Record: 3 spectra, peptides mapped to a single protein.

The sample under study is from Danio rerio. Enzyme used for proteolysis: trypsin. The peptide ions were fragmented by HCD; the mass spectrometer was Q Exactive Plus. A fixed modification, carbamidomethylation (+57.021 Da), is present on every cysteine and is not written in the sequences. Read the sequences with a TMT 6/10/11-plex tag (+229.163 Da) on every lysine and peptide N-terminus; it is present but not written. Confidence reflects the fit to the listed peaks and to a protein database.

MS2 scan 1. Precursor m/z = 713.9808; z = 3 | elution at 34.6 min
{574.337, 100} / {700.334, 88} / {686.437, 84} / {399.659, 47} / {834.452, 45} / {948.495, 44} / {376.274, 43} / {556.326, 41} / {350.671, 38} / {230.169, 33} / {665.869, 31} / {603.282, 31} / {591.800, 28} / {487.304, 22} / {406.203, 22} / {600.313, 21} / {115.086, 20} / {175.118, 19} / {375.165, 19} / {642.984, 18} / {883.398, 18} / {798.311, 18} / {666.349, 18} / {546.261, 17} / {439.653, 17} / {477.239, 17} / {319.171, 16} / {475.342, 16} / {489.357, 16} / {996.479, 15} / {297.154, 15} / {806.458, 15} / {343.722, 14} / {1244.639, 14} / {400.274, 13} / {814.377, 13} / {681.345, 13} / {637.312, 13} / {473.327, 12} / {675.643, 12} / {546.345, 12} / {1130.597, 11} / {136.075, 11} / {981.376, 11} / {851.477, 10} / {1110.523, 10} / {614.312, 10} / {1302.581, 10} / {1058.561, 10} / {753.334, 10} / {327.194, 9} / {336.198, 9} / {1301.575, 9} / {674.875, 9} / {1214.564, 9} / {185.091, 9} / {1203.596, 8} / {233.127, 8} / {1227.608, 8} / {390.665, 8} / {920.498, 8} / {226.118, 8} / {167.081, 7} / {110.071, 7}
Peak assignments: y1 175.118, y3 319.171, y4 406.203, y5 477.239, y8 798.311, y8++ 399.659, b2 400.274, b3 487.304, b4 574.337, b6 834.452, b7 948.495, y6-H3PO4 546.261, y7-H3PO4 603.282, y8-H3PO4 700.334, y8-H3PO4++ 350.671, y9-H3PO4 814.377, y10-H3PO4 981.376, b4-H2O 556.326, b9-H3PO4 1130.597, b10-H3PO4 1244.639, a4 546.345, a6 806.458, a7 920.498, int. SP-H2O 167.081, int. SP 185.091, int. PYN 375.165, Imm-Y 136.075, intact tag 230.169
Assignment: GISSPYNLS[Phospho]NPGS[Phospho]ASGSR
ID confidence: very high
Other contenders: n/a

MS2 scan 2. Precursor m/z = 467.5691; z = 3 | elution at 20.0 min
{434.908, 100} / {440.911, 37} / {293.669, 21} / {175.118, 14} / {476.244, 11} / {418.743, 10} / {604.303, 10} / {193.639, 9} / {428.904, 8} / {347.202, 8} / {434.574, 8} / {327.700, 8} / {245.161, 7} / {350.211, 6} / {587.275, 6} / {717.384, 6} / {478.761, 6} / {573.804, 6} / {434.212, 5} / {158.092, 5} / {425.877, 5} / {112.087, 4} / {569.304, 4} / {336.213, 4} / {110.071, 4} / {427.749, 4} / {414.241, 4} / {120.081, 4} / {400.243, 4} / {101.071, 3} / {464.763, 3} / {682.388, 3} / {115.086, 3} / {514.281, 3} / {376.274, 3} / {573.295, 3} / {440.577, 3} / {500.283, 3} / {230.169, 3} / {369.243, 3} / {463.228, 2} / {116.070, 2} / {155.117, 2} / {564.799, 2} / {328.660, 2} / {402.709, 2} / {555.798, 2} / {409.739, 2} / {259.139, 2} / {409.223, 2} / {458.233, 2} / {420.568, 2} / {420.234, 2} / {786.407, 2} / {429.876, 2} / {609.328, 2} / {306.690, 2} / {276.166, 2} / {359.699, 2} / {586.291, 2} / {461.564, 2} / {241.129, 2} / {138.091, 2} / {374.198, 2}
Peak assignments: y1 175.118, y2 276.166, y3 347.202, y4 476.244, y5 604.303, y6 717.384, b1++ 193.639, b5++ 463.228, y1-NH3 158.092, y2-NH3 259.139, y4-H2O 458.233, y5-H2O 586.291, y5-NH3 587.275, y7-H3PO4 786.407, b2-NH3 500.283, b3-H3PO4++ 293.669, b4-H3PO4++ 350.211, b5-H3PO4++ 414.241, b6-H3PO4++ 478.761, b7-H3PO4++ 514.281, b8-H3PO4++ 564.799, precursor-H3PO4+++ 434.908, precursor-H2O+++ 461.564, Imm-Q 101.071, Imm-R-NH3 112.087, intact tag 230.169
Assignment: RMS[Phospho]IQEATR
ID confidence: very high
Other contenders: n/a

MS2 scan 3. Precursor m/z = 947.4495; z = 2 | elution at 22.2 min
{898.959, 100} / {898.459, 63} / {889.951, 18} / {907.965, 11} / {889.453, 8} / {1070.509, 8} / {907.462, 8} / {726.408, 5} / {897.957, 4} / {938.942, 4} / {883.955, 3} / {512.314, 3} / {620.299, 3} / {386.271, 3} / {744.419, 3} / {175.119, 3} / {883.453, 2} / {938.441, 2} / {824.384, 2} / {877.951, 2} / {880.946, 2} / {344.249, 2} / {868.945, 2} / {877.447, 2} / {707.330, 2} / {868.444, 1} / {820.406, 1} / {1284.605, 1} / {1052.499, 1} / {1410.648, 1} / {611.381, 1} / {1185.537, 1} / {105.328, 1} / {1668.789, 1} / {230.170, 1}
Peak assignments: y1 175.119, y6 620.299, y7 707.330, y8 820.406, y10 1070.509, y11 1185.537, y12 1284.605, b1 386.271, b5 824.384, y10-H2O 1052.499, y14-H3PO4 1410.648, b3-H3PO4 512.314, b4-H3PO4 611.381, b5-H3PO4 726.408, precursor-H3PO4++ 898.459, precursor-H2O++ 938.441, precursor-NH3++ 938.942, intact tag 230.170, precursor-H3PO4++ M+1 898.959
Assignment: RGS[Phospho]VDYSLSPSSSSR
ID confidence: very high
Other contenders: n/a

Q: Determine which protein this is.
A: Desmoplakin-B (dspb, A0A8M9PQ61).